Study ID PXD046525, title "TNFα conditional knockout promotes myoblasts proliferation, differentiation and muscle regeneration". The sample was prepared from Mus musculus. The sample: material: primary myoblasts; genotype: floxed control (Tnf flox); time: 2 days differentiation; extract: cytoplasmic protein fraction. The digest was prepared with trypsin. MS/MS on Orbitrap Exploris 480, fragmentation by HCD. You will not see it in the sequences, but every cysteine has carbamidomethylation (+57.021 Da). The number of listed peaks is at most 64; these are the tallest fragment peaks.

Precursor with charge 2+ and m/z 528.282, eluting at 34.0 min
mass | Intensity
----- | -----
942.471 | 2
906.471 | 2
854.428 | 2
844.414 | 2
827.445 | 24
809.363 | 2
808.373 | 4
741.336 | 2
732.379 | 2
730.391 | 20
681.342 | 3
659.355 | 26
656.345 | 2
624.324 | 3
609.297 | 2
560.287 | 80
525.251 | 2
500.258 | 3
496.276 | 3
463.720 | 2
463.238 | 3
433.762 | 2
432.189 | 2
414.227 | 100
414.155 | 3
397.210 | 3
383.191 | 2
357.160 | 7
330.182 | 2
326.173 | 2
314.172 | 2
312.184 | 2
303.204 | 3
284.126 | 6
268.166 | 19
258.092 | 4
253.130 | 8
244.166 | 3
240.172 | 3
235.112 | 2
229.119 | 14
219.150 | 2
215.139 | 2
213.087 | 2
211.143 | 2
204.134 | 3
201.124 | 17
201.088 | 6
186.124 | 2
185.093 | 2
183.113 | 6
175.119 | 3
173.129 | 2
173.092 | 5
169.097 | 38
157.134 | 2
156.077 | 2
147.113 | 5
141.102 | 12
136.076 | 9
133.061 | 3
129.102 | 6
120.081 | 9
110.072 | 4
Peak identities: 129.10 y1-H2O, 141.10 internal PA-CO, 147.11 y1, 169.10 internal PA, 185.09 internal DP-CO, 186.12 y2-H2O, 201.12 a2, 204.13 y2, 213.09 internal DP, 229.12 b2, 258.09 internal PC, 268.17 internal PAV, 284.13 internal DPA, 303.20 y3, 326.17 b3, 330.18 y6^2, 357.16 internal VPC, 383.19 internal DPAV, 397.21 b4, 414.23 y8^2, 463.24 y4, 496.28 b5, 525.25 internal PAVPC, 560.29 y5, 659.36 y6, 730.39 y7, 827.45 y8, 942.47 y9
Rank 1: LDPAVPCVGK
Certainty: 99%
PTMs: only the fixed ones; Monoisotopic mass: 1054.5481 Da; Intensity explained: 79%; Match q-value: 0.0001; Organism: Mus musculus; Observed mass: 1054.549 Da